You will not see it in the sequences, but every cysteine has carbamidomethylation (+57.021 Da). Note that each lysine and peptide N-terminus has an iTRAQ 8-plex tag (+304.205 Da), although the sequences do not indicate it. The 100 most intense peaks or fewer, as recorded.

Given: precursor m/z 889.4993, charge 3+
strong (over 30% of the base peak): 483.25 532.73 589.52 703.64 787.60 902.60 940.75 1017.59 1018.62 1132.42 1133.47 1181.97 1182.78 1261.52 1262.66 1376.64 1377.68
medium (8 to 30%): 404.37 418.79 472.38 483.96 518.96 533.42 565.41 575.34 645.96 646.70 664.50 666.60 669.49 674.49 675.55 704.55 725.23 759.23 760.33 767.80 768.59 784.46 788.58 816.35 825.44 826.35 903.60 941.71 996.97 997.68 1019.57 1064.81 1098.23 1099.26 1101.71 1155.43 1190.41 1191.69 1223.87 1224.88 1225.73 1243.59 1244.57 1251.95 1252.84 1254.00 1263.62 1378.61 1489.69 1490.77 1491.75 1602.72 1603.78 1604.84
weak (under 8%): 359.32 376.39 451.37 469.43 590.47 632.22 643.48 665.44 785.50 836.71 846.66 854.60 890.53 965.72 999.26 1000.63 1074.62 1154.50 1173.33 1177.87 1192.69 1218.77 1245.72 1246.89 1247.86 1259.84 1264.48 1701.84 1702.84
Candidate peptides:
1. VKEVLLDEDDDLW(ox)IALR (confidence 0.90)
Calculated monoisotopic mass: 2665.4788 Da | Error: -1.0 ppm | Share of listed intensity explained: 54% | Protein match: Syntaxin-binding protein 1 (Stxbp1, P61765) | Location: 276-292 | Observed mass: 2665.476 Da | Order taken from the database: E8-D9, L16-R17
Peak assignments:
mz,ion
359.32,y3
472.38,y4
674.49,y5
787.60,y6
902.60,y7
1017.59,y8
1261.52,y10
1376.64,y11
1489.69,y12
1602.72,y13
1701.84,y14
404.37,b1
836.71,b2
418.79,b2 2+
965.72,b3
483.25,b3 2+
1064.81,b4
532.73,b4 2+
1177.87,b5
589.52,b5 2+
645.96,b6 2+
703.64,b7 2+
825.44,b9 2+
940.75,b11 2+
996.97,b12 2+
1098.23,b13 2+
1154.50,b14 2+
1190.41,b15 2+
376.39,a1
1132.42,y9 or y16 2+
788.58,y6 isotope
903.60,y7 isotope
1262.66,y10 isotope
1377.68,y11 isotope
1490.77,y12 isotope
1603.78,y13 isotope
1702.84,y14 isotope

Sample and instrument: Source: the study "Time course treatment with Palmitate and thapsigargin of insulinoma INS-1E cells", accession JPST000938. Derived from Rattus rattus. Experimental condition: material: INS-1E insulinoma cells; strain: INS-1E. Digestion: trypsin. Spectra were recorded on LTQ Orbitrap Velos using CID fragmentation. The fragment scans are low resolution (about ±0.5 m/z).